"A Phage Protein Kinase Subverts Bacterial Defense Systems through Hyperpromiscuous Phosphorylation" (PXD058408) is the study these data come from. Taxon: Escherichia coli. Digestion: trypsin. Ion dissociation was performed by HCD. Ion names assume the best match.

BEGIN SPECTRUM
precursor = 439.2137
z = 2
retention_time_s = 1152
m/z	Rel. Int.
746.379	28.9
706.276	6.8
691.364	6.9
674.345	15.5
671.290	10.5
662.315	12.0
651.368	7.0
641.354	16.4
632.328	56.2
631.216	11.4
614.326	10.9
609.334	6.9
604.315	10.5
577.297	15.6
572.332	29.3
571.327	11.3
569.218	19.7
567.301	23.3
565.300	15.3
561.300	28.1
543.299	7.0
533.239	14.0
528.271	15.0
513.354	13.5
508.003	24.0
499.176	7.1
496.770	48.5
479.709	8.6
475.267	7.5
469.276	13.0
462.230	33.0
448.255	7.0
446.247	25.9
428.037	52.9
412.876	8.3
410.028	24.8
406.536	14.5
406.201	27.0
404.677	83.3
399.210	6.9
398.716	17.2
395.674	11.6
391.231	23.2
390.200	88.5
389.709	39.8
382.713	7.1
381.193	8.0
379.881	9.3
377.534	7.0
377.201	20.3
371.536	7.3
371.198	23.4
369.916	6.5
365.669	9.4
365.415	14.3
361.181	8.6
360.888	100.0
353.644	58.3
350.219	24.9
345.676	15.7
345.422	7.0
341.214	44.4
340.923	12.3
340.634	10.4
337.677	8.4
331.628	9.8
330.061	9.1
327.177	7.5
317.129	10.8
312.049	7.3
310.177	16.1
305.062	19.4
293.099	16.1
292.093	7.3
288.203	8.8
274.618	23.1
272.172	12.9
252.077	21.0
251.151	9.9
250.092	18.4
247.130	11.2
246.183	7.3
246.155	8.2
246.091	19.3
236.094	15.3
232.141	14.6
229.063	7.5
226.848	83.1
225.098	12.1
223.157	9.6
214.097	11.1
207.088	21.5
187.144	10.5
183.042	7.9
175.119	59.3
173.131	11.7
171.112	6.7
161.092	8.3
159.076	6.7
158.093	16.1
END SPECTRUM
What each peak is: 158.093 = y1-NH3 | 175.119 = y1 | 229.063 = b2-NH3 | 232.141 = y2 | 246.091 = b2 | 317.129 = b3 | 361.181 = y3 | 462.230 = y4 | 561.300 = y5 | 614.326 = y6-H2O | 632.328 = y6 | 746.379 = y7
Rank 1: MNAVTEGR, high, 99%
Mods: none
Chemical formula: C34H60N12O13S
Matched intensity: 15%
Backbone bonds with an ion: 7 of 7
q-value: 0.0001
Residues the ladder does not order: none